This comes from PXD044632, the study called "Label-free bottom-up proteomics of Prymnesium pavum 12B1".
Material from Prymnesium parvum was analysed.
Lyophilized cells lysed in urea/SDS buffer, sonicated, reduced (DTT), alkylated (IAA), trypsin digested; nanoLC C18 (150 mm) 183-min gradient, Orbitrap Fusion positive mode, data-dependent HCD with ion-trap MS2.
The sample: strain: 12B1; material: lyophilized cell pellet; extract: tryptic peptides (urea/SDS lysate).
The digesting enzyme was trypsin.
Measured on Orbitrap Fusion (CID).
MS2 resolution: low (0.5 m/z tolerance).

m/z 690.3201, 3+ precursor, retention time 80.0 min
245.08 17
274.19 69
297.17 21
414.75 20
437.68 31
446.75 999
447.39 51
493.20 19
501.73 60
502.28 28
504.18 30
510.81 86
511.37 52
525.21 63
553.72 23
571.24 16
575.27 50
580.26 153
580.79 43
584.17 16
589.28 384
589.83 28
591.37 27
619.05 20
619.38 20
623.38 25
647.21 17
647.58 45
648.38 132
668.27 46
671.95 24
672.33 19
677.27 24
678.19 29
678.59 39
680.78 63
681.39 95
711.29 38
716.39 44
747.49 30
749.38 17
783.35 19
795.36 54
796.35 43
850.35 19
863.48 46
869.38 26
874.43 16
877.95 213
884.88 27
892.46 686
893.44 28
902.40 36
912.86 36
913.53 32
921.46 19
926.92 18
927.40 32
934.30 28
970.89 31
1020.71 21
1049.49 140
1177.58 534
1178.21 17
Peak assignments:
274.19 y2
297.17 b4-H2O
446.75 y8^2
510.81 y9^2
589.28 b10^2
591.37 y5
648.38 y6
677.27 y11^2
711.29 b12^2
716.39 b7
795.36 y7
877.95 y14^2
892.46 y8
893.44 y8 13C
902.40 b8
927.40 y15^2
970.89 y16^2
1049.49 b9
1177.58 b10
Candidate: GASVYTHWFQPM(+15.99)GSTEVR
Chance of being right: 0.99
Mods: oxidation on M12
Chemical formula: C92H133N25O28S
Matched intensity: 70%
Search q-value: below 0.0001
Taxon: Prymnesium parvum